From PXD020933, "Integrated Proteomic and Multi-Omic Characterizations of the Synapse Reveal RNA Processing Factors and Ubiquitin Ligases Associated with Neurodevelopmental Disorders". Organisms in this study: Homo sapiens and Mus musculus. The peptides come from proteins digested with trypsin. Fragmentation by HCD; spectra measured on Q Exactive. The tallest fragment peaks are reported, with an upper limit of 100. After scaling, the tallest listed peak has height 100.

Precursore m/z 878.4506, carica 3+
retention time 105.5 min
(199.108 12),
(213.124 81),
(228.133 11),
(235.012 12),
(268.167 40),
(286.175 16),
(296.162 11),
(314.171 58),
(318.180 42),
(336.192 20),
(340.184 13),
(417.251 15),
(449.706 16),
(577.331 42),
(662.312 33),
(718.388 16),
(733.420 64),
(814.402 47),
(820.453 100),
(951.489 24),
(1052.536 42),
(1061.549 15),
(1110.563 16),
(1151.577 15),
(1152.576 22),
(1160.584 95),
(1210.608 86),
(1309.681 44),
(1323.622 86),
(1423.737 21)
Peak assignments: y5 577.33; y7 +GV 733.42; y8 +S 820.45; y9 +M 951.49; y10 +T 1052.54; y12 +SA 1210.61; y13 +V 1309.68; y22++ 1160.58; b2 +[+27.9949]-LA 213.12; b3 +T 314.17; b13 1423.74; y22-H2O++ 1151.58; b3-H2O 296.16; a3 286.18; internal-TP 199.11; internal-LN 228.13
Peptide matches:
1) [+27.9949]-LATPTYGDLNHLVSATMSGVTTSLR (40%)
2) other (60%)
Precursor neutral mass: 2632.330 Da